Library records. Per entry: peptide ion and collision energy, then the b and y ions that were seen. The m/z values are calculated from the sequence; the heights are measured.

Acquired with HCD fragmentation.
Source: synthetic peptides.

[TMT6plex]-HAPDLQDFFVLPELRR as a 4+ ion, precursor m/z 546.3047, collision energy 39
175.119 23 y(1)
184.118 5 b(1)^2+
219.637 5 b(2)^2+
222.656 7 y(3)^2+
268.163 4 b(3)^2+
325.677 100 b(4)^2+
331.220 1 y(2)
335.703 26 y(5)^2+
367.229 53 b(1)
382.219 11 b(5)^2+
392.245 18 y(6)^2+
438.266 76 b(2)
441.780 19 y(7)^2+
444.304 7 y(3)
446.248 7 b(6)^2+
503.761 19 b(7)^2+
515.314 29 y(8)^2+
573.347 1 y(4)
577.296 2 b(8)^2+
582.318 1 y(14)^3+
588.848 43 y(9)^2+
646.362 37 y(10)^2+
650.346 47 b(4)
670.399 19 y(5)
710.391 13 y(11)^2+
763.430 10 b(5)
766.933 6 y(12)^2+
783.484 5 y(6)
824.446 5 y(13)^2+
872.973 1 y(14)^2+
882.552 2 y(7)
1006.516 1 b(7)

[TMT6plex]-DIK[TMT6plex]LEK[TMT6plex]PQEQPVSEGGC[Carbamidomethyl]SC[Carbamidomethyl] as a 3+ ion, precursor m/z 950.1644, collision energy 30
179.048 66 y(1)
266.081 89 y(2)
345.197 19 b(1)
408.273 5 b(3)^2+
426.111 21 y(3)
458.281 4 b(2)
464.815 4 b(4)^2+
483.133 6 y(4)
529.337 14 b(5)^2+
540.154 17 y(5)
669.197 5 y(6)
707.965 53 b(6)^2+
756.229 14 y(7)
756.492 2 b(7)^2+
815.539 6 b(3)
820.521 17 b(8)^2+
885.042 40 b(9)^2+
928.623 3 b(4)
949.072 100 b(10)^2+
952.350 20 y(9)
997.598 12 b(11)^2+
1047.132 40 b(12)^2+
1057.666 7 b(5)
1080.408 1 y(10)
1090.648 12 b(13)^2+
1155.170 15 b(14)^2+
1183.680 8 b(15)^2+
1212.191 12 b(16)^2+
1252.648 2 y(18)^2+
1292.206 5 b(17)^2+
1335.722 3 b(18)^2+
1414.924 4 b(6)
1434.562 2 y(13)

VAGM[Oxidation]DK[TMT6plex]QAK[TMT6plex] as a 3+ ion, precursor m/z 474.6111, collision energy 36
171.113 42 b(2)
228.134 23 b(3)
375.170 3 b(4)
376.276 97 y(1)
447.313 100 y(2)
466.818 91 y(4)^2+
524.332 86 y(5)^2+
575.371 54 y(3)
597.849 9 y(6)^2+
626.360 62 y(7)^2+
661.879 34 y(8)^2+

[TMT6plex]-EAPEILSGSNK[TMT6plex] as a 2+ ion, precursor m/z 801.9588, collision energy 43
359.213 100 b(1)
376.276 20 y(1)
430.250 48 b(2)
490.319 10 y(2)
527.303 6 b(3)
577.351 8 y(3)
634.372 14 y(4)
656.345 39 b(4)
721.404 22 y(5)
769.429 15 b(5)
834.488 13 y(6)
882.513 6 b(6)
947.572 5 y(7)
969.545 2 b(7)
1026.567 1 b(8)
1076.615 1 y(8)
1113.599 1 b(9)
1173.668 8 y(9)
1244.705 3 y(10)

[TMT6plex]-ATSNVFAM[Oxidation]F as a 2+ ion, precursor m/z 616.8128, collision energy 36
166.086 4 y(1)
301.207 4 b(1)
313.122 14 y(2)
384.159 2 y(3)
402.255 4 b(2)
489.287 5 b(3)
603.330 76 b(4)
702.398 100 b(5)
849.467 33 b(6)
920.504 18 b(7)

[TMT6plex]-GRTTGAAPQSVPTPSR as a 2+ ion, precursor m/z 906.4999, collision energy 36
175.119 82 y(1)
287.192 11 b(1)
359.204 45 y(3)
443.293 46 b(2)
535.301 20 b(9)^2+
557.304 89 y(5)
578.817 51 b(10)^2+
628.351 76 b(11)^2+
656.373 21 y(6)
702.410 7 b(5)
727.402 42 b(13)^2+
743.405 20 y(7)
763.408 8 y(15)^2+
773.447 14 b(6)
819.444 29 b(15)^2+
844.484 37 b(7)
968.516 57 y(9)
1039.553 24 y(10)
1069.595 21 b(9)
1110.590 22 y(11)
1156.627 34 b(10)
1167.612 37 y(12)
1255.696 100 b(11)
1268.659 45 y(13)
1369.707 67 y(14)
1453.796 26 b(13)
1637.881 26 b(15)

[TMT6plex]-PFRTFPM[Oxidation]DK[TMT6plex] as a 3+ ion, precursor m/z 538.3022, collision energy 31
315.700 25 b(3)^2+
366.224 25 b(4)^2+
368.199 100 y(4)^2+
376.276 100 y(1)
439.758 50 b(5)^2+
474.291 50 b(2)
488.284 100 b(6)^2+
491.303 50 y(2)
619.315 50 b(8)^2+
735.391 50 y(4)

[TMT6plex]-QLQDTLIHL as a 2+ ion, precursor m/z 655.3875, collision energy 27
269.161 100 y(2)
358.229 2 b(1)
382.245 11 y(3)
471.313 2 b(2)
495.329 1 y(4)
589.840 77 b(8)^2+
596.377 10 y(5)
714.398 13 b(4)
815.446 7 b(5)
928.530 28 b(6)
952.546 1 y(8)
1041.614 66 b(7)

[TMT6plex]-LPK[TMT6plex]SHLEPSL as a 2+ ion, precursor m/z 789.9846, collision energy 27
219.134 2 y(2)
316.187 10 y(3)
343.254 17 b(1)
445.229 2 y(4)
511.332 8 b(5)^2+
567.874 15 b(6)^2+
618.861 7 y(9)^2+
632.395 100 b(7)^2+
680.921 4 b(8)^2+
695.372 1 y(6)
724.437 7 b(9)^2+
782.404 1 y(7)
797.565 2 b(3)
1021.656 2 b(5)
1134.740 2 b(6)
1236.715 11 y(9)
1263.782 6 b(7)

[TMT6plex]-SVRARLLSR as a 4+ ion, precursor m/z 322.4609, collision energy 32
175.119 44 y(1)
188.121 1 y(3)^2+
262.151 100 y(2)
267.175 20 b(5)^3+
286.690 30 b(3)^2+
291.191 1 y(7)^3+
304.870 4 b(6)^3+
317.202 64 b(1)
322.208 12 b(4)^2+
322.714 96 y(5)^2+
324.214 9 y(8)^3+
342.564 3 b(7)^3+
358.232 68 y(6)^2+
371.575 15 b(8)^3+
375.235 68 y(3)
400.259 4 b(5)^2+
416.271 18 b(2)
436.283 2 y(7)^2+
456.801 2 b(6)^2+
488.319 43 y(4)
513.343 3 b(7)^2+
643.409 6 b(4)
644.420 3 y(5)